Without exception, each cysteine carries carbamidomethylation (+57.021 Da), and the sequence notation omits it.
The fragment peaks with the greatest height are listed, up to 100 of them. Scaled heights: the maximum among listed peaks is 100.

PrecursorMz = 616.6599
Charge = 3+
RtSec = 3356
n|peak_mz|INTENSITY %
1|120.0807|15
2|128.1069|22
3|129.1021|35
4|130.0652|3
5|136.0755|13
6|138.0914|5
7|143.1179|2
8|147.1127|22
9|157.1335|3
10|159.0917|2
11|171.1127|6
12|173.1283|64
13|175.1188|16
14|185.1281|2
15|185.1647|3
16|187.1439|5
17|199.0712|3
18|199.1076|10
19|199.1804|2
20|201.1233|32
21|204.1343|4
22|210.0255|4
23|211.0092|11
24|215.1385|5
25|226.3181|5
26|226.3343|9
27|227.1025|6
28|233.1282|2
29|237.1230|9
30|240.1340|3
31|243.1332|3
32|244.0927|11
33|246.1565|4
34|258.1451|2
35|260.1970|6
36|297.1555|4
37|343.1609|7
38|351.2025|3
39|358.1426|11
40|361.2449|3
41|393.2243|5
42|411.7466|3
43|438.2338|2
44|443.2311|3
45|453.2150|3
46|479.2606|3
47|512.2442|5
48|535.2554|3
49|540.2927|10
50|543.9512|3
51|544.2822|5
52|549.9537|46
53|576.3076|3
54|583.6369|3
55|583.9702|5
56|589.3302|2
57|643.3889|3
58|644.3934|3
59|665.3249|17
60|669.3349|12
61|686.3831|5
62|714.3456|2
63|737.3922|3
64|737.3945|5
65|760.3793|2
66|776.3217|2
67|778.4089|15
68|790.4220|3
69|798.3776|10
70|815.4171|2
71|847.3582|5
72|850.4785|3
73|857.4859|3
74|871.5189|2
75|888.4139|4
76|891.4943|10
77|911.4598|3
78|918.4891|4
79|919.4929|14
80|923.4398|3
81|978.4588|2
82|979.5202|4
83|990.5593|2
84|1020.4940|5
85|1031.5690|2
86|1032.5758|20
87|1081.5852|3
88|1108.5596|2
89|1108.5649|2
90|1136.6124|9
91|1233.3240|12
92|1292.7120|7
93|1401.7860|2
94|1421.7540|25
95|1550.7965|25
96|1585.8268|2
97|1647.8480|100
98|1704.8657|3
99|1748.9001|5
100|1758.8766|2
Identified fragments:
y1 175.1188
y2 246.1565
y3 393.2243
y4 540.2927
y5 669.3349
y6 798.3776
y7 911.4598
y9 1136.6124
y10 1292.7120
y11 1421.7540
y12 1550.7965
y13 1647.8480
y13+++ 549.9537
y14 1748.9001
y14+++ 583.6369
b2 201.1233
y13-H2O++ 815.4171
b8-H2O 919.4929
b9-H2O 1032.5758
a2 173.1283
internal TP-CO 171.1127
internal TP 199.1076
internal LE-CO 215.1385
internal PE 227.1025
internal LE 243.1332
internal PEER 512.2442
internal PEERPK 737.3945
imm. F 120.0807
y14+++ iso1 583.9702
Leading candidate: VTPEERPKLEEFFAR
Reliability: 99%
Modifications: none
Elemental formula: C84H130N22O25
Theoretical neutral mass: 1846.9577 Da
Precursor mass error: +0.1 ppm
Intensity explained: 55%
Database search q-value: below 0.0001
Protein match: Glucose-6-phosphate 1-dehydrogenase (G6pdx, P05370)
Protein positions: 90-104
Protein's organism: Rattus norvegicus
Precursor neutral mass: 1846.958 Da
Order taken from the database: P7-K8

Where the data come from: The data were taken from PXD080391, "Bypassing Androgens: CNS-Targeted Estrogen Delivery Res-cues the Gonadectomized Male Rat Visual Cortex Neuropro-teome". The sample under study is from Rattus norvegicus. Conditions of this sample: strain: Brown Norway; material: visual cortex. The peptides come from proteins digested with trypsin. Mass spectrometer: Orbitrap Exploris 480.